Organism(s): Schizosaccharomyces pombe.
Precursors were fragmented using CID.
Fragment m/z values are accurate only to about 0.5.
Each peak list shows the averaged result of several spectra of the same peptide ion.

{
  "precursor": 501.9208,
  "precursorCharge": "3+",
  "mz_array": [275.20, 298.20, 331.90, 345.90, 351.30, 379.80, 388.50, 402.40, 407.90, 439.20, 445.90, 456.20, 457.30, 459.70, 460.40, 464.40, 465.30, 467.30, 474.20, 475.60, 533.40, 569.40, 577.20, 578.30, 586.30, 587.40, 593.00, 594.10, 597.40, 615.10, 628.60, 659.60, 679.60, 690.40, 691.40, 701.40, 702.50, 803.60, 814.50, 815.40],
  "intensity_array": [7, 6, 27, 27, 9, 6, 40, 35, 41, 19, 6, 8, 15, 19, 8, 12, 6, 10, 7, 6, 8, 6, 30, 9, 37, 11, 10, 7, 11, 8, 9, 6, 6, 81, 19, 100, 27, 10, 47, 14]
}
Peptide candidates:
#1 DARAYLLDFYEK: very strong, 99%
Mods: none
Elemental formula: C70H102N16O21
Calculated mass: 1502.7405 Da
Source protein: Multistep phosphorelay regulator 1 (mpr1, O94321)
Protein positions: 280-291
Taxon: Schizosaccharomyces pombe
Fragment ions:
| m/z | ion |
|---|---|
| 345.90 | b6++ |
| 351.30 | y5++ |
| 402.40 | b7++ |
| 407.90 | y6++ |
| 439.20 | y3 |
| 459.70 | b8++ |
| 464.40 | y7++ |
| 533.40 | b9++ |
| 569.40 | y4-NH3 |
| 577.20 | b5 |
| 578.30 | b5 isotope |
| 586.30 | y4 |
| 587.40 | y4 isotope |
| 615.10 | b10++ |
| 659.60 | y10++ |
| 679.60 | b11++ |
| 690.40 | b6 |
| 691.40 | b6 isotope |
| 701.40 | y5 |
| 702.50 | y5 isotope |
| 803.60 | b7 |
| 814.50 | y6 |
| 815.40 | y6 isotope |